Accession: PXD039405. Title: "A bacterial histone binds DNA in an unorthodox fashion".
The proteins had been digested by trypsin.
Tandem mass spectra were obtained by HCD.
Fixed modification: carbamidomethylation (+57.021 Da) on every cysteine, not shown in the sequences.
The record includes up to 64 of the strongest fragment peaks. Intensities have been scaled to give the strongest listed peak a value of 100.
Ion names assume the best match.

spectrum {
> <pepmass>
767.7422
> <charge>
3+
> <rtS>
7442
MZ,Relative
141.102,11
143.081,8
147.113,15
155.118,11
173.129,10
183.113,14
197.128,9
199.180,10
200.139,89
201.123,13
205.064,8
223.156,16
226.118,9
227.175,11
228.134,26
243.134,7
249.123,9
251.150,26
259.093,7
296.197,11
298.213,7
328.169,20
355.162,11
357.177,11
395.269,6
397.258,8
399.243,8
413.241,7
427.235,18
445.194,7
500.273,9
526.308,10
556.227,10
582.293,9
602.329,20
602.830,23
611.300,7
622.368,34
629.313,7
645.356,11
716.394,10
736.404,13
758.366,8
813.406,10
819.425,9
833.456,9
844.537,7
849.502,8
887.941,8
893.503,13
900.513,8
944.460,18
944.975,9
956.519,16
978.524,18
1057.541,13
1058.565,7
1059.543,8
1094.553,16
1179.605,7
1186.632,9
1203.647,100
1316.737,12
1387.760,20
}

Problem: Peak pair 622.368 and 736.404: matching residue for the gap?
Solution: The difference is 114.036, which corresponds to asparagine (N), residue mass 114.043.

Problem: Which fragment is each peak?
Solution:
* 147.113 = y1
* 199.180 = internal-LL-CO
* 200.139 = a2
* 223.156 = internal-HI-CO
* 226.118 = internal-PQ
* 227.175 = internal-LL
* 228.134 = b2
* 243.134 = internal-IE
* 251.150 = internal-HI
* 259.093 = internal-EE
* 298.213 = internal-LLA
* 355.162 = internal-PQE
* 357.177 = b3
* 395.269 = internal-LALP
* 397.258 = y3
* 413.241 = internal-DLLA
* 445.194 = internal-ESDL
* 556.227 = b5-NH3
* 582.293 = internal-PQELN
* 602.329 = y10++
* 602.830 = y10++ M+1
* 622.368 = y5
* 736.404 = y6
* 849.502 = y7
* 978.524 = y8
* 1186.632 = y10-NH3
* 1203.647 = y10
* 1316.737 = y11
* 1387.760 = y12

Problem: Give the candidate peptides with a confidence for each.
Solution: NIEESDLLALPQELNPQHIK (confidence 0.99)

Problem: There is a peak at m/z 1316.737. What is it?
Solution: m/z 1316.737 is identified as y11, representing the last 11 residues (LPQELNPQHIK), charge 1+.

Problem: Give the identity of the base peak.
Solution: The peak at m/z 1203.647 belongs to y10, i.e. the last 10 residues (PQELNPQHIK), charge 1+.

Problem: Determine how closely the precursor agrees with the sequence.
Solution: The theoretical value, m/z 767.7410, yields a relative error of +1.5 ppm.

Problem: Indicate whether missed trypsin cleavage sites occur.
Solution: None present.